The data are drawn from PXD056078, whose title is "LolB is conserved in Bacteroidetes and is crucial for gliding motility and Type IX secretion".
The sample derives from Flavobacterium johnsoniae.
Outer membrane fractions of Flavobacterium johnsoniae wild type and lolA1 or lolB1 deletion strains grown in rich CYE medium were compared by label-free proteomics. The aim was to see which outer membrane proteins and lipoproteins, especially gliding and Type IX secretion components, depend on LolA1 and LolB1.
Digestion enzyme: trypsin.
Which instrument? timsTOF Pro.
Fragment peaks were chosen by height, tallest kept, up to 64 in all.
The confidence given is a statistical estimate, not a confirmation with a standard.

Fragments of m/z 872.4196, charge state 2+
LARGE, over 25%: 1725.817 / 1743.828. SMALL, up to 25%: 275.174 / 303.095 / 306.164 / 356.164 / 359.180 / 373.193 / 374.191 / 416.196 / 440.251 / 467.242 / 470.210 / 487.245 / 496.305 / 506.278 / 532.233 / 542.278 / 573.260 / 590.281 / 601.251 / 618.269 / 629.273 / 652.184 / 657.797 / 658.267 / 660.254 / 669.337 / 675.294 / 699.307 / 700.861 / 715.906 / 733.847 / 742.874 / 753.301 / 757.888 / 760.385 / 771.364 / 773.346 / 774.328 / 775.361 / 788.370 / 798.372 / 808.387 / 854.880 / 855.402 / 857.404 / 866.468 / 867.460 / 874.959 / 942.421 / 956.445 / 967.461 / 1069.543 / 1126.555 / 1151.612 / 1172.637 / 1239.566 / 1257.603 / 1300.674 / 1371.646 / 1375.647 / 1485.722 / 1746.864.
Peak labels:
m/z 306.164: y2 +MR
m/z 506.278: y4 +SI
m/z 669.337: y5 +Y
m/z 798.372: y6 +E
m/z 855.402: y7 +G
m/z 956.445: y8 +T
m/z 1069.543: y9 +I
m/z 1126.555: y10 +G
m/z 1257.603: y11 +M
m/z 1371.646: y13 +GG
m/z 742.874: y14 2+ +L
m/z 808.387: y15 2+ +M
m/z 373.193: b3 +QML
m/z 618.269: b6 +GGM
m/z 675.294: b7 +G
m/z 788.370: b8 +I
m/z 1239.566: y11-H2O
m/z 733.847: y14-H2O 2+
m/z 356.164: b3-NH3
m/z 470.210: b5-NH3
m/z 601.251: b6-NH3
m/z 658.267: b7-NH3
m/z 771.364: b8-NH3
m/z 590.281: a6
m/z 760.385: a8
m/z 1743.828: precursor
Assignment: QMLGGMGITGEYSIMR
Confidence in the match: very high
Mods: none; Formula: C73H122N20O23S3; Mass error: +5.3 ppm; Share of listed intensity explained: 65%; Bond coverage: 12 of 15; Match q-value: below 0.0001; Measured neutral mass: 1742.825 Da